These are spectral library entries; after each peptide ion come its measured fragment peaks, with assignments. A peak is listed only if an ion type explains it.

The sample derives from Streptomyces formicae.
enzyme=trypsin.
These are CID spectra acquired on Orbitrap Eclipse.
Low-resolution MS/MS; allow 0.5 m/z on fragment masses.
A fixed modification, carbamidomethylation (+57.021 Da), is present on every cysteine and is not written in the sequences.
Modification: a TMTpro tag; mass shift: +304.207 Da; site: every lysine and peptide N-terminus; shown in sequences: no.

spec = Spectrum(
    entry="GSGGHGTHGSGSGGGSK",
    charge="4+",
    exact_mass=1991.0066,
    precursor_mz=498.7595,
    msms={269.66: (19, "y2++"), 428.66: (19, "b12+++"), 447.64: (32, "b13+++"), 451.31: (57, "y1"), 452.31: (9, "y1 iso1"), 466.84: (35, "b14+++"), 485.57: (100, "b15+++"), 538.37: (18, "y2"), 577.35: (5, "y3-H2O"), 595.37: (10, "y3"), 652.47: (7, "y4"), 670.76: (18, "b13++"), 699.35: (26, "b14++"), 727.84: (34, "b15++")}
)
Match confidence: secure

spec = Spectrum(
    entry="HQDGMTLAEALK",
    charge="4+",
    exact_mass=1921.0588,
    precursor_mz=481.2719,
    msms={282.66: (13, "y2++"), 318.19: (5, "y3++"), 451.27: (100, "y1"), 452.36: (13, "y1 iso1"), 544.22: (4, "b7++"), 564.42: (17, "y2"), 565.22: (1, "y2 iso1"), 579.77: (6, "b8++"), 635.45: (3, "y3"), 644.25: (42, "b9++"), 679.80: (84, "b10++")}
)
Match confidence: secure